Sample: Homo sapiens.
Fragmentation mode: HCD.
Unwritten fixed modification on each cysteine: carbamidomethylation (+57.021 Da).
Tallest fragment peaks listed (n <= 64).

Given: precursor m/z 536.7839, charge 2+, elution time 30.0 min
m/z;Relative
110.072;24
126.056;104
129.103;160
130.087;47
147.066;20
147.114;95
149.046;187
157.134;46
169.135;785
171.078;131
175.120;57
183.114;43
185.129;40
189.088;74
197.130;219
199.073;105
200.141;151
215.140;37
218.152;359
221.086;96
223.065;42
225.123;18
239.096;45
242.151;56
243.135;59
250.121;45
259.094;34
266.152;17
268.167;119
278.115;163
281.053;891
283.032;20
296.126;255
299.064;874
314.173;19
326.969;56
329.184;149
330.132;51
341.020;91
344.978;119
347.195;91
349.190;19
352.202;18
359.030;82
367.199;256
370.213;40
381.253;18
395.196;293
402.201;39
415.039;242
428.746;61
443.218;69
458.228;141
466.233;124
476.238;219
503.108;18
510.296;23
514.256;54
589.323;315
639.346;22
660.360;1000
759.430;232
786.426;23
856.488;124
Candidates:
1. ESPVALEEAK (0.99)
Mods: none
Formula: C46H77N11O18
Calculated monoisotopic mass: 1071.5448 Da
Mass error: +7.9 ppm
Cleavages seen: 8 of 9
Observed mass: 1071.553 Da
Residues whose order the peaks leave open: E1-S2
Interpreted peaks:
129.103,y1-H2O
130.087,y1-NH3
147.114,y1
189.088,a2
199.073,b2-H2O
200.141,y2-H2O
218.152,y2
268.167,int. PVA
296.126,b3-H2O
314.173,int. ALE
329.184,y3-H2O
330.132,int. EEA
347.195,y3
381.253,int. PVAL
395.196,b4-H2O
428.746,y8 2+
443.218,int. ALEE
458.228,y4-H2O
466.233,b5-H2O
476.238,y4
510.296,int. PVALE
589.323,y5
660.360,y6
759.430,y7
856.488,y8